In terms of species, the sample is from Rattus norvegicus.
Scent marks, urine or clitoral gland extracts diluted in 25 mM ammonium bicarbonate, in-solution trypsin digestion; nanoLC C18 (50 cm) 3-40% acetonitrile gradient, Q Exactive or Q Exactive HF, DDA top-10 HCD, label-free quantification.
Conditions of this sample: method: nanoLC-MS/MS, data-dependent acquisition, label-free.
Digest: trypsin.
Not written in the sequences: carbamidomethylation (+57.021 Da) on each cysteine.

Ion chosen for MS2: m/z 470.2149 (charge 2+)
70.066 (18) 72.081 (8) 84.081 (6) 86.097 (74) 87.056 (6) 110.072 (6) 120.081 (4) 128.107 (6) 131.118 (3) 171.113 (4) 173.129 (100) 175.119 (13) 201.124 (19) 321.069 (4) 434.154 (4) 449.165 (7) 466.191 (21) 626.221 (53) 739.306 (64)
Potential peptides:
  SILCCMR, 98%
PTMs: only the fixed ones; Chemical formula: C36H66N12O11S3; Mass error: +1.7 ppm; Cleavages seen: 4 of 6; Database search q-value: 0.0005; Organism: Rattus norvegicus; Precursor neutral mass: 938.415 Da; Residues the ladder does not order: S1-I2, C5-M6
Peak identities: 86.097 (Imm-L/I), 173.129 (a2), 175.119 (y1), 201.124 (b2), 321.069 (int(CC)), 434.154 (int(LCC)), 449.165 (y3-NH3), 466.191 (y3), 626.221 (y4), 739.306 (y5)